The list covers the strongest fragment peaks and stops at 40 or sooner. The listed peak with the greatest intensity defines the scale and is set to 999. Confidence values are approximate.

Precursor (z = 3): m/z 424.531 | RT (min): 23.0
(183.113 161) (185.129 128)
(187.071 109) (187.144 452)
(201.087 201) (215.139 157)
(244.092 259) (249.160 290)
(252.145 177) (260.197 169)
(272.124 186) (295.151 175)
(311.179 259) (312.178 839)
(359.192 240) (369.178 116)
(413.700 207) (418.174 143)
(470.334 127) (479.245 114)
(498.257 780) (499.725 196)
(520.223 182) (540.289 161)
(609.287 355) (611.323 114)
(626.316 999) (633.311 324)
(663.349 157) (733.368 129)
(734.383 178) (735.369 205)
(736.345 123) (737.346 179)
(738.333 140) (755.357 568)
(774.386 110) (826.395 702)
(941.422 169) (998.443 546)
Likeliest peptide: SSVGDAEQWHR (confidence 99%)
Modified residues: none; Elemental formula: C53H78N18O19; Calculated mass: 1270.5691 Da; Explained intensity: 62%; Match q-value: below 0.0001; Observed mass: 1270.571 Da; Order taken from the database: S1-V3, H10-R11
Fragment ions: 626.316 [y4], 312.178 [y2], 498.257 [y3], 826.395 [y6], 755.357 [y5], 998.443 [y8], 609.287 [y4-NH3], 244.092 [internal GDA], 413.700 [y6²⁺], 201.087 [internal AE], 499.725 [y8²⁺], 272.124 [internal VGD], 737.346 [y5-H2O], 295.151 [y2-NH3], 941.422 [y7], 738.333 [y5-NH3], 369.178 [y5-H2O²⁺], 187.071 [internal DA]

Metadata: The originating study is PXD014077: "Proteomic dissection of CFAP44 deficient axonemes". The biological source of the sample is Leishmania mexicana MHOM/GT/2001/U1103. Protease: trypsin. The measurements used Q Exactive as the mass spectrometer and HCD for fragmentation.